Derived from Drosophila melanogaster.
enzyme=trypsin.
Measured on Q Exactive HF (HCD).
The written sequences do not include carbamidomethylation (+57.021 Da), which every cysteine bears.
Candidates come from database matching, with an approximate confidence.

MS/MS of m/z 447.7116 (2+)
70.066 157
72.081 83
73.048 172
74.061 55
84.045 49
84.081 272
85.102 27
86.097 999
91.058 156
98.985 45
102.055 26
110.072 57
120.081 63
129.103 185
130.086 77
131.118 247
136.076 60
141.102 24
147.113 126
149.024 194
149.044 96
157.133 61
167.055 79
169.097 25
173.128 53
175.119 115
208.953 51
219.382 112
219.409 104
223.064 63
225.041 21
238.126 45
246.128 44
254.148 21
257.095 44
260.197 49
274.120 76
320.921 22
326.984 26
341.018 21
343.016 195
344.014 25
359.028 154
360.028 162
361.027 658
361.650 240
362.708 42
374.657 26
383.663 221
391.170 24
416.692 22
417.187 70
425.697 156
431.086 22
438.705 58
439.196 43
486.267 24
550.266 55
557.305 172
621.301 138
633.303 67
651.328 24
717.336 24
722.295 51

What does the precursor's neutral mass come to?
893.409 Da = 2 × (m/z − 1.00728).

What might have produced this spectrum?
LCALM(+15.99)DR
Confidence: near certain

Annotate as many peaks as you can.
imm(L/I) (86.097), y1+ (175.119), a2+ (246.128), b2+ (274.120), y6++ (391.170), p-H2O++ (438.705), p-NH3++ (439.196), y4-CH4SO+ (486.267), y4+ (550.266), y5-CH4SO+ (557.305), y5+ (621.301), y6-CH4SO+ (717.336)